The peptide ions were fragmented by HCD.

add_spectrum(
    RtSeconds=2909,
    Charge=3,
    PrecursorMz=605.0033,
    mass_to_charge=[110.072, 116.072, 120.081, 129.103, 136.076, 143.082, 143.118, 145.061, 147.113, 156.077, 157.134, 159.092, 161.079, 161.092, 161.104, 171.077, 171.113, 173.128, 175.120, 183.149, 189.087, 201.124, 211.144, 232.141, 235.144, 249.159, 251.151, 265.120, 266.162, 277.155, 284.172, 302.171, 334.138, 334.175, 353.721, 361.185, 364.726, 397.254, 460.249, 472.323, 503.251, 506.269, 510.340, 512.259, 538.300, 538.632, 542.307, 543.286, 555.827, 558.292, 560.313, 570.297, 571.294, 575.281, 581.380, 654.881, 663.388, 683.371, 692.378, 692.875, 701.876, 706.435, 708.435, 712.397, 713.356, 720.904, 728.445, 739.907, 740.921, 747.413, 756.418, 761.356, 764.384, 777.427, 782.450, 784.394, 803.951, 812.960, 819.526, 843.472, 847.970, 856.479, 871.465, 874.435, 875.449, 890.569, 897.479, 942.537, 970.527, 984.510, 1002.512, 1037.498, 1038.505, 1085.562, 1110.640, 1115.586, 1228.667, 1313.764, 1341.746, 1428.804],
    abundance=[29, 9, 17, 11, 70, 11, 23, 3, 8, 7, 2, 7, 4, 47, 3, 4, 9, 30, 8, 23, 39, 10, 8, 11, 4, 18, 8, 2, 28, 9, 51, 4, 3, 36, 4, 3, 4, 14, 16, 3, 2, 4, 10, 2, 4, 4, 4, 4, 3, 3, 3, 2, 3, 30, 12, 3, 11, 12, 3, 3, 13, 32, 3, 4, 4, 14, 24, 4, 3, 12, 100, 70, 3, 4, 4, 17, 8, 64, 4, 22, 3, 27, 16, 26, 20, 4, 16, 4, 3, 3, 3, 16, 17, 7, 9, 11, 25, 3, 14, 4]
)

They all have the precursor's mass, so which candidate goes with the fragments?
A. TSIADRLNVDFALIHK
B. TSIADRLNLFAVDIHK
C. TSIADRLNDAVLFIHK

A.

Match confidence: 0.99
Explained peaks:
| m/z | ion |
|---|---|
| 756.418 | y13++ |
| 812.960 | y14++ |
| 284.172 | y2 |
| 161.092 | a2 |
| 189.087 | b2 |
| 173.128 | int(SI-CO) |
| 110.072 | imm(H) |
| 266.162 | y2-H2O |
| 856.479 | y15++ |
| 728.445 | y6 |
| 843.472 | y7 |
| 120.081 | imm(F) |
| 871.465 | b8 |
| 720.904 | y12++ |
| 397.254 | y3 |
| 581.380 | y5 |
| 747.413 | y13-H2O++ |
| 129.103 | y1-H2O |
| 663.388 | y11++ |
| 510.340 | y4 |
| 201.124 | int(SI) |
| 803.951 | y14-H2O++ |
| 147.113 | y1 |
| 251.151 | int(IH) |
| 1085.562 | b10 |
| 942.537 | y8 |
| 171.077 | b2-H2O |
| 364.726 | y6++ |
| 302.171 | b3 |
| 712.397 | y12-NH3++ |
| 543.286 | b10++ |
| 542.307 | y14+++ |
| 334.138 | int(DFA) |
| 847.970 | y15-NH3++ |
| 970.527 | b9 |
| 654.881 | y11-NH3++ |